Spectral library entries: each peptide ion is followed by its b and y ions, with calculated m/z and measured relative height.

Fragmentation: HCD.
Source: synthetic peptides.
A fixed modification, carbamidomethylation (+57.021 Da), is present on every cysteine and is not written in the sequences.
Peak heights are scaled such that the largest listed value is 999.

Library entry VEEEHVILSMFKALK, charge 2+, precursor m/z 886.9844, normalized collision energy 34
[147.113,350] [y1] [229.118,350] [b2] [260.197,310] [y2] [331.234,450] [y3] [358.161,200] [b3] [459.329,260] [y4] [487.203,40] [b4] [606.397,170] [y5]
[624.262,999] [b5] [643.886,210] [y11^2+] [708.408,60] [y12^2+] [723.331,989] [b6] [757.390,370] [b13^2+] [813.932,60] [b14^2+] [824.470,380] [y7] [836.415,579] [b7]
[937.554,430] [y8] [949.499,270] [b8] [1036.531,240] [b9] [1050.638,809] [y9] [1286.765,80] [y11] [1314.640,240] [b11]

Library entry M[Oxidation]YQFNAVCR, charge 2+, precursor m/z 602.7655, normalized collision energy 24
[175.119,100] [y1] [311.106,500] [b2] [335.150,360] [y2] [434.218,280] [y3] [439.165,470] [b3] [447.716,80] [y7^2+] [505.255,260] [y4] [529.248,40] [y8^2+]
[586.233,140] [b4] [619.298,539] [y5] [700.276,50] [b5] [766.366,999] [y6] [771.313,70] [b6] [870.381,60] [b7] [894.425,909] [y7] [1030.412,20] [b8]
[1057.488,130] [y8]

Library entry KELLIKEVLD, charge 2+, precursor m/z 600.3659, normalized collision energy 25
[134.045,80] [y1] [247.129,619] [y2] [258.145,160] [b2] [346.197,60] [y3] [371.229,280] [b3] [427.771,40] [b7^2+] [475.240,50] [y4] [477.305,310] [b8^2+]
[484.313,360] [b4] [533.847,999] [b9^2+] [597.397,779] [b5] [603.335,350] [y5] [716.419,240] [y6] [725.492,90] [b6] [829.503,140] [y7] [854.535,70] [b7]
[942.587,230] [y8] [953.603,270] [b8] [1066.687,20] [b9] [1071.630,230] [y9]

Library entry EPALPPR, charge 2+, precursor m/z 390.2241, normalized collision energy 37
[175.119,609] [y1] [272.172,240] [y2] [369.224,999] [y3] [482.309,130] [y4] [553.346,400] [y5] [650.398,20] [y6]

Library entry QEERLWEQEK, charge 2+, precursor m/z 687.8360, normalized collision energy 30
[147.113,619] [y1] [258.108,260] [b2] [276.155,450] [y2] [404.214,280] [y3] [486.233,40] [b7^2+] [494.764,140] [y7^2+] [533.257,300] [y4] [543.252,140] [b4]
[550.262,180] [b8^2+] [559.285,529] [y8^2+] [614.783,170] [b9^2+] [623.807,100] [y9^2+] [656.336,210] [b5] [719.336,270] [y5] [832.420,120] [y6] [842.416,430] [b6]
[971.458,999] [b7] [988.521,150] [y7] [1099.517,589] [b8] [1117.564,220] [y8] [1228.559,639] [b9] [1246.606,190] [y9]

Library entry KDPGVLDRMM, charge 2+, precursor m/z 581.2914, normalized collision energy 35
[150.058,80] [y1] [244.129,320] [b2] [281.099,20] [y2] [341.182,40] [b3] [437.200,180] [y3] [441.246,10] [b8^2+] [459.730,699] [y8^2+] [497.272,30] [b5]
[517.244,10] [y9^2+] [552.227,120] [y4] [665.311,300] [y5] [764.379,100] [y6] [821.401,290] [y7] [918.454,999] [y8] [1033.480,100] [y9]

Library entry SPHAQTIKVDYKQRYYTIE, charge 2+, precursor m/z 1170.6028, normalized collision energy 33
[322.151,430] [b3] [393.188,230] [b4] [521.247,200] [b5] [622.294,160] [b6] [735.378,140] [b7] [844.420,120] [y6] [962.542,90] [b9] [972.479,140] [y7]
[1010.031,180] [y16^2+] [1040.534,130] [b17^2+] [1077.569,180] [b10] [1078.560,999] [y17^2+] [1097.076,150] [b18^2+] [1100.573,180] [y8] [1127.087,120] [y18^2+] [1263.637,699] [y9]
[1378.664,310] [y10] [1477.732,330] [y11] [1605.827,500] [y12] [1718.911,120] [y13] [1819.959,180] [y14] [1948.017,100] [y15]

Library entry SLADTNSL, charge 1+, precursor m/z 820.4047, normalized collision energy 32
[201.123,999] [b2] [219.134,100] [y2] [272.160,280] [b3] [333.177,160] [y3] [387.187,230] [b4] [488.235,380] [b5] [602.278,230] [b6] [689.310,180] [b7]

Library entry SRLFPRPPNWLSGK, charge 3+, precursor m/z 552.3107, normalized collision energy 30
[147.113,509] [y1] [204.134,450] [y2] [244.140,80] [b2] [291.166,440] [y3] [357.224,30] [b3] [379.227,300] [b6^2+] [401.216,20] [y7^2+] [404.250,50] [y4]
[449.743,130] [y8^2+] [504.293,160] [b4] [527.793,20] [y9^2+] [533.301,390] [b9^2+] [576.320,160] [y10^2+] [590.330,50] [y5] [626.341,669] [b10^2+] [649.854,110] [y11^2+]
[682.883,779] [b11^2+] [706.396,240] [y12^2+] [726.399,869] [b12^2+] [754.910,999] [b13^2+] [757.447,30] [b6] [801.425,50] [y7] [898.478,170] [y8]

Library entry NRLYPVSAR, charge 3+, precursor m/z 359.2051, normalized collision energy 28
[175.119,220] [y1] [246.156,40] [y2] [265.158,200] [y5^2+] [271.151,220] [b2] [274.153,30] [b4^2+] [322.679,50] [b5^2+] [333.188,819] [y3] [384.235,539] [b3]
[432.257,370] [y4] [481.283,30] [y8^2+] [529.309,509] [y5] [547.299,999] [b4]

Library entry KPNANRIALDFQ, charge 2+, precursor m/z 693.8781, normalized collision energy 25
[147.076,270] [y1] [226.155,120] [b2] [294.145,250] [y2] [409.172,60] [y3] [411.235,40] [b4] [433.254,30] [b8^2+] [489.796,180] [b9^2+] [522.256,40] [y4]
[547.309,999] [b10^2+] [593.293,40] [y5] [620.844,619] [b11^2+] [629.831,380] [y11^2+] [794.463,70] [b7] [865.500,100] [b8] [976.521,60] [y8] [978.584,120] [b9]
[1047.558,60] [y9] [1093.611,210] [b10] [1161.601,250] [y10] [1240.680,150] [b11] [1258.654,500] [y11]

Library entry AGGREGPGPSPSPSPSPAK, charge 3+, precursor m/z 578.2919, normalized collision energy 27
[129.066,10] [b2] [147.113,20] [y1] [313.156,20] [b7^2+] [315.203,70] [y3] [341.667,50] [b8^2+] [342.188,280] [b4] [385.706,20] [y8^2+] [390.193,130] [b9^2+]
[433.709,360] [b10^2+] [434.232,619] [y9^2+] [471.231,30] [b5] [477.748,10] [y10^2+] [482.236,60] [b11^2+] [499.287,140] [y5] [525.752,170] [b12^2+] [526.275,130] [y11^2+]
[528.253,90] [b6] [586.320,60] [y6] [603.312,20] [y13^2+] [617.794,20] [b14^2+] [625.305,20] [b7] [631.822,10] [y14^2+] [682.327,529] [b8] [683.372,779] [y7]
[709.837,10] [b16^2+] [770.404,240] [y8] [793.882,10] [b18^2+] [802.905,30] [y17^2+] [831.416,60] [y18^2+] [866.411,619] [b10] [867.457,999] [y9] [954.489,140] [y10]
[1050.496,90] [b12] [1108.563,30] [y12]

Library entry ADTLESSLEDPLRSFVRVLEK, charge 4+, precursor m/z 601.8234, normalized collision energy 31
[147.113,130] [y1] [187.071,350] [b2] [276.155,20] [y2] [288.119,470] [b3] [401.203,50] [b4] [448.610,230] [y11^3+] [486.952,40] [y12^3+] [529.967,80] [y13^3+]
[567.343,20] [y9^2+] [567.661,160] [y14^3+] [596.672,280] [y15^3+] [625.683,579] [y16^3+] [668.697,310] [y17^3+] [672.411,999] [y11^2+] [706.392,120] [y18^3+] [729.925,360] [y12^2+]
[740.074,30] [y19^3+] [743.477,20] [y6] [794.446,719] [y13^2+] [850.988,400] [y14^2+] [894.504,460] [y15^2+] [938.020,769] [y16^2+] [977.578,20] [y8] [1002.542,460] [y17^2+]
[1059.084,40] [y18^2+]

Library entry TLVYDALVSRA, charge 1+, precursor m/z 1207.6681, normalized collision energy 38
[215.139,699] [b2] [246.156,80] [y2] [314.207,320] [b3] [333.188,110] [y3] [432.257,70] [y4] [477.271,20] [b4] [545.341,490] [y5] [592.298,90] [b5]
[616.378,999] [y6] [663.335,110] [b6] [731.405,40] [y7] [776.419,50] [b7] [894.468,30] [y8] [1106.620,30] [y10] [1118.620,60] [b10]